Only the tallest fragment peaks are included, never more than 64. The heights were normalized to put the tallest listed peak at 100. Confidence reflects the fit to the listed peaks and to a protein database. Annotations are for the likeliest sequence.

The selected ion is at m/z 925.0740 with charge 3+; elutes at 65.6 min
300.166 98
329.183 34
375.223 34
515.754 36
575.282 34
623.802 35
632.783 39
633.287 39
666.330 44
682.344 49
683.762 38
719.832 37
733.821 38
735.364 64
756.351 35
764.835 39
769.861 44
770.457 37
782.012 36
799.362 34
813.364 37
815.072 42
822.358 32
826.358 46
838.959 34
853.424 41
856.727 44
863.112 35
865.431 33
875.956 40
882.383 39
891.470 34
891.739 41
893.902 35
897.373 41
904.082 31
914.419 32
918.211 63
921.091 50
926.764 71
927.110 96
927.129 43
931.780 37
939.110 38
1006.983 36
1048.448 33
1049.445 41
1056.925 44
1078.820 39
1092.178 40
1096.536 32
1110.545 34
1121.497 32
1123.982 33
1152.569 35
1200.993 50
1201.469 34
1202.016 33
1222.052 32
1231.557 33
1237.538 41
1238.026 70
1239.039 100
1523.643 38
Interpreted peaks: 375.22 y3 +VEK, 1049.45 y16²⁺, 1121.50 y18²⁺ +SG, 1237.54 y20²⁺ +MT, 300.17 b2 +LW, 813.36 b7, 632.78 b10²⁺ +WQH, 822.36 b13²⁺ +YSE, 633.29 b10²⁺ iso1
Plausible peptides:
1. LWMTSGHWQHYSENMFSFEVEK 0.90
PTMs: none | Elemental formula: C127H173N31O36S2 | Calculated mass: 2772.2101 Da | Error: -3.6 ppm | Intensity explained: 15% | Bonds covered: 7 of 21 | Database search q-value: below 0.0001 | Order not shown by the fragments: L1-W2, M3-T4, S5-G6, W8-H10, Y11-E13, N14-E19, V20-K22

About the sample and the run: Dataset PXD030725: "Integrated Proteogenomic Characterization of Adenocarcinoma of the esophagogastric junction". Sample from Homo sapiens. Sample conditions: material: esophagogastric junction tissue. The protein sample was treated with trypsin for digestion. Spectra from autoflex.